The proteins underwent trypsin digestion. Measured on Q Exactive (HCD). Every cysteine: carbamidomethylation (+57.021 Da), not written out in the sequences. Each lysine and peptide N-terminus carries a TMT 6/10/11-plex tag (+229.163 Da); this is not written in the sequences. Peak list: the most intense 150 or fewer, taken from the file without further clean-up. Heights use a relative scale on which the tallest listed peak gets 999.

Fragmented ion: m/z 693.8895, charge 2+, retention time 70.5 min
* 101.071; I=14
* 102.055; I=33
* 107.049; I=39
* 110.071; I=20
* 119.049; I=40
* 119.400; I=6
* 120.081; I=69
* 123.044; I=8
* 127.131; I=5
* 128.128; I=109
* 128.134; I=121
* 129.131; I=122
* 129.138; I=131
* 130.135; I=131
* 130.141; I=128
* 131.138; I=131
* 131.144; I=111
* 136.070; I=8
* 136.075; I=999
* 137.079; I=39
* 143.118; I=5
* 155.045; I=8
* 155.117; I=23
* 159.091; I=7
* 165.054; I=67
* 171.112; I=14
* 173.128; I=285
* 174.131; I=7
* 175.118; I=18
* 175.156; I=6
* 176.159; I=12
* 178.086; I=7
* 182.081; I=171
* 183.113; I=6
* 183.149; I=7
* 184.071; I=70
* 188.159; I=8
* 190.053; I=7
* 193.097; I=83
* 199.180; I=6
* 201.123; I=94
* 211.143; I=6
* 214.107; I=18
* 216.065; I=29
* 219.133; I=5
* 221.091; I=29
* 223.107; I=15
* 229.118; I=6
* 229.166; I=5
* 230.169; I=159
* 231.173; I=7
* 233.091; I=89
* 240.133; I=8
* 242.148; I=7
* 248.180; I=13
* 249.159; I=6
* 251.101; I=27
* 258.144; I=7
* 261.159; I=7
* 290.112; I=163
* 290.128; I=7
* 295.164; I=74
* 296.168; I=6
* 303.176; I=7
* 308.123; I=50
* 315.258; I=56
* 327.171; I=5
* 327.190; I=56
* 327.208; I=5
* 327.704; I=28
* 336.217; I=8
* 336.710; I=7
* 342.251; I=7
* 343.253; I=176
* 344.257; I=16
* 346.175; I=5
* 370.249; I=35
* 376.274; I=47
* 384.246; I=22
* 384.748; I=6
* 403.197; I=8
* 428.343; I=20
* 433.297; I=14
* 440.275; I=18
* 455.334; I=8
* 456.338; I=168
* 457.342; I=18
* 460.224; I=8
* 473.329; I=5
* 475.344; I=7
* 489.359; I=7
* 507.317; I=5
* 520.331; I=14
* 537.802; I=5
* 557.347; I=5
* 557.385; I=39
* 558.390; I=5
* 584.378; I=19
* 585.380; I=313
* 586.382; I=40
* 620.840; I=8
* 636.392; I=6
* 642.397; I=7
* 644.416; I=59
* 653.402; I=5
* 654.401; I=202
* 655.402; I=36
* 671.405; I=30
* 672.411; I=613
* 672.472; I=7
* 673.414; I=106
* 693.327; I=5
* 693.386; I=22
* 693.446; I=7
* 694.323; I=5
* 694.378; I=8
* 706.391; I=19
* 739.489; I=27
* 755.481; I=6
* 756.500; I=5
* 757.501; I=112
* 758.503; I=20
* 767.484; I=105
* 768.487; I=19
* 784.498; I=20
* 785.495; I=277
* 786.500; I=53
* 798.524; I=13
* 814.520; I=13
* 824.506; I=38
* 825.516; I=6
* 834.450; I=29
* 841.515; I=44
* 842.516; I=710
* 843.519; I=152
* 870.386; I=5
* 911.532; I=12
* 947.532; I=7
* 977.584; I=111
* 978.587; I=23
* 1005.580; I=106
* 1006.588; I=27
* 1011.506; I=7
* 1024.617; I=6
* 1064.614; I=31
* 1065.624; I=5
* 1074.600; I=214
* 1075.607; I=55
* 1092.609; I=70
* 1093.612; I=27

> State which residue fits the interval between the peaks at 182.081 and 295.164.
With a residue mass of 113.084, leucine or isoleucine (L/I) matches the gap of 113.083.

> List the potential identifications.
LLESLGYSLY (confidence 99%)

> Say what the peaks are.
* 102.055 = Imm-E
* 127.131 = tag reporter
* 128.128 = tag reporter
* 128.134 = tag reporter
* 129.131 = tag reporter
* 129.138 = tag reporter
* 130.135 = tag reporter
* 130.141 = tag reporter
* 131.138 = tag reporter
* 131.144 = tag reporter
* 136.075 = Imm-Y
* 137.079 = Imm-Y iso1
* 143.118 = internal LG-CO
* 171.112 = internal LG
* 173.128 = internal SL-CO
* 174.131 = internal SL-CO iso1
* 182.081 = y1
* 183.113 = internal SL-H2O
* 193.097 = internal GY-CO
* 201.123 = internal SL
* 221.091 = internal GY
* 223.107 = internal YS-CO
* 230.169 = whole tag
* 231.173 = whole tag iso1
* 233.091 = internal YS-H2O
* 240.133 = internal SLG-H2O
* 251.101 = internal YS
* 258.144 = internal SLG
* 290.112 = internal GYS-H2O
* 295.164 = y2
* 296.168 = y2 iso1
* 308.123 = internal GYS
* 315.258 = a1
* 343.253 = b1
* 344.257 = b1 iso1
* 428.343 = a2
* 456.338 = b2
* 457.342 = b2 iso1
* 557.385 = a3
* 558.390 = a3 iso1
* 585.380 = b3
* 586.382 = b3 iso1
* 644.416 = a4
* 654.401 = b4-H2O
* 655.402 = b4-H2O iso1
* 672.411 = b4
* 673.414 = b4 iso1
* 757.501 = a5
* 758.503 = a5 iso1
* 767.484 = b5-H2O
* 768.487 = b5-H2O iso1
* 785.495 = b5
* 786.500 = b5 iso1
* 814.520 = a6
* 824.506 = b6-H2O
* 825.516 = b6-H2O iso1
* 842.516 = b6
* 843.519 = b6 iso1
* 977.584 = a7
* 978.587 = a7 iso1
* 1005.580 = b7
* 1006.588 = b7 iso1
* 1064.614 = a8
* 1065.624 = a8 iso1
* 1074.600 = b8-H2O
* 1075.607 = b8-H2O iso1
* 1092.609 = b8
* 1093.612 = b8 iso1

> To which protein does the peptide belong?
Multifunctional protein CAD (CAD, P27708), residues 1334 to 1343.

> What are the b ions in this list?
b1, b2, b3, b4, b5, b6, b7 and b8.